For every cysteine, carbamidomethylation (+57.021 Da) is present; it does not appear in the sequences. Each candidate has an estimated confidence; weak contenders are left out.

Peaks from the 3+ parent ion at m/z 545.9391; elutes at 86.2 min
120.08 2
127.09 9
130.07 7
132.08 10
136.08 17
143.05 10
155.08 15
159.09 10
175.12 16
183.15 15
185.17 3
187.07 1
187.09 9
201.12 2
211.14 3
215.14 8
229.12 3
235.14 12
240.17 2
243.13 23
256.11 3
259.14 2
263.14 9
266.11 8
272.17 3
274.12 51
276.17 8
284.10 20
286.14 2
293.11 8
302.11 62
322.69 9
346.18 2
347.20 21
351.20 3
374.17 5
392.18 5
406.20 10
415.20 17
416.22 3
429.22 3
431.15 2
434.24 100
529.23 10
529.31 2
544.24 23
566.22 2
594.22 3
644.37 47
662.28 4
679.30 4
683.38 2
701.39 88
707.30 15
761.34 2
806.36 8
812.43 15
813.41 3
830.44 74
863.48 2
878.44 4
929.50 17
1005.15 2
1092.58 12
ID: DWIEYVEGPLSATR
Confidence: confident
Monoisotopic mass: 1634.7940 Da
Precursor error: +0.9 ppm
Share of listed intensity explained: 88%
Bond coverage: 11 of 13
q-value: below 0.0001
Measured neutral mass: 1634.795 Da
Order not shown by the fragments: D1-W2, P9-L10
Fragment annotation: y1 175.12, y2 276.17, y3 347.20, y4 434.24, y6 644.37, y6^2 322.69, y7 701.39, y7^2 351.20, y8 830.44, y9 929.50, y10 1092.58, b2 302.11, b3 415.20, b4 544.24, b5 707.30, y2-NH3 259.14, y4-H2O 416.22, y5-H2O 529.31, y7-H2O 683.38, y8-H2O 812.43, y8-NH3 813.41, b2-H2O 284.10, a2 274.12, a5 679.30, int GP-CO 127.09, int GP 155.08, int PL-CO 183.15, int EG 187.07, int LS 201.12, int PL 211.14, int IE-CO 215.14, int VE 229.12, int YV-CO 235.14, int IE 243.13, int YV 263.14, int VEG 286.14, int EY 293.11, int IEY 406.20, int WIE 429.22, immonium Y 136.08, immonium W 159.09

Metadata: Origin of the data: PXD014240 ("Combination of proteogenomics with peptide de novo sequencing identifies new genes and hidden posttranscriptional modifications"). The biological material was derived from Sordaria macrospora. Experimental condition: strain: R19027 (wild type); genotype: wild type; genome: PRJNA391581; material: mycelium; time: 7 days; medium: BMM liquid medium; method: trypsin digestion, pH 8. Cleavage enzyme: trypsin.